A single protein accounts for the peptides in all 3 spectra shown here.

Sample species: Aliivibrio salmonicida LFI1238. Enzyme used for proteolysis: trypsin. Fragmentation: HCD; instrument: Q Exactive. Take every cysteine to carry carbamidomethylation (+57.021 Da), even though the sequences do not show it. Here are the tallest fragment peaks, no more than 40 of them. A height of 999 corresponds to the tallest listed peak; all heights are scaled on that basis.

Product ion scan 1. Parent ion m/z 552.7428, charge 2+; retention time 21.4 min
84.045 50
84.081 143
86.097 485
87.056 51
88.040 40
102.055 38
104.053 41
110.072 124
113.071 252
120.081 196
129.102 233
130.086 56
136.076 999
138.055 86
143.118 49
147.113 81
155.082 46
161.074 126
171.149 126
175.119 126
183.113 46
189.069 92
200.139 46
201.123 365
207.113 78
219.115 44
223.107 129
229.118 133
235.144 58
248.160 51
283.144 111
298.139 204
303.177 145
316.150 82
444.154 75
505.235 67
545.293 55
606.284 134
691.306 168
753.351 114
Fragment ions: 136.076 (immonium Y), 120.081 (immonium F), 303.177 (y3), 606.284 (y6), 161.074 (a2), 175.119 (y1), 753.351 (y7), 189.069 (b2), 505.235 (y5), 104.053 (immonium M), 88.040 (immonium D)
Suggested sequence: GMYFTSDGAR 99%

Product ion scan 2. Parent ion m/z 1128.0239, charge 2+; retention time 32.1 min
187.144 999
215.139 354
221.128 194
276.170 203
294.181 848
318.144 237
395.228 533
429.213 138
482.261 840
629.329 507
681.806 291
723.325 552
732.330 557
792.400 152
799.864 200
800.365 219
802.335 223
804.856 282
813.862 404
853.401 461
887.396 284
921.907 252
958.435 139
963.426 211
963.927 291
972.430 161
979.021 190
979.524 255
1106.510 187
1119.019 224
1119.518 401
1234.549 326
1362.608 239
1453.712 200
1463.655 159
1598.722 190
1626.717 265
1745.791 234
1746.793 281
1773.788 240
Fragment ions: 187.144 (a2), 294.181 (y2), 482.261 (y4), 732.330 (b12^2), 723.325 (b12-H2O^2), 395.228 (y3), 629.329 (y5), 853.401 (y13^2), 813.862 (b13^2), 1119.518 (precursor-NH3^2), 215.139 (b2), 1234.549 (b10), 681.806 (b11^2), 887.396 (b14^2), 804.856 (b13-H2O^2), 1746.793 (a14 isotope), 1626.717 (b13), 921.907 (b15-H2O^2), 1773.788 (b14), 1362.608 (b11), 1745.791 (a14), 1119.019 (precursor-H2O^2), 802.335 (b7), 276.170 (y2-H2O), 1453.712 (y11), 1598.722 (a13), 972.430 (b16-H2O^2), 1463.655 (b12), 958.435 (b8)
Suggested sequence: TIYGDHDRFEQTYFSTFK 99%

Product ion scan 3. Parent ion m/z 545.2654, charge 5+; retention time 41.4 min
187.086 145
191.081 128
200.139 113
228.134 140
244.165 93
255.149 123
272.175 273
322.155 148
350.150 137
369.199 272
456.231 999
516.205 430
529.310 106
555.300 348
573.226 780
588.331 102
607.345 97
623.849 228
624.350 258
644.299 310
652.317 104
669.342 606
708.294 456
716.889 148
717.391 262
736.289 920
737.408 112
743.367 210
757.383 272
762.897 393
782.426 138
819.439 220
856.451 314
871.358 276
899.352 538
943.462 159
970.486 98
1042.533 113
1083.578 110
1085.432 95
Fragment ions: 456.231 (y4), 736.289 (b6), 573.226 (b5), 669.342 (y6), 899.352 (b7), 708.294 (a6), 516.205 (b4), 762.897 (y14^2), 555.300 (y5), 871.358 (a7), 369.199 (y3), 819.439 (y15^2), 322.155 (int. YW-CO), 228.134 (int. LN), 782.426 (y7), 350.150 (int. YW), 200.139 (int. LN-CO), 652.317 (y6-NH3), 1085.432 (b8)
Suggested sequence: RDEDGYYWITGRVDDVLNVSGHR 99%

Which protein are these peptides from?
Acetyl-coenzyme A synthetase (acs, B6EN99).

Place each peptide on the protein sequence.
TIYGDHDRFEQTYFSTFK (476-493), GMYFTSDGAR (494-503), RDEDGYYWITGRVDDVLNVSGHR (504-526).

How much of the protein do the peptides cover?
A total of 51 of 649 residues (8%).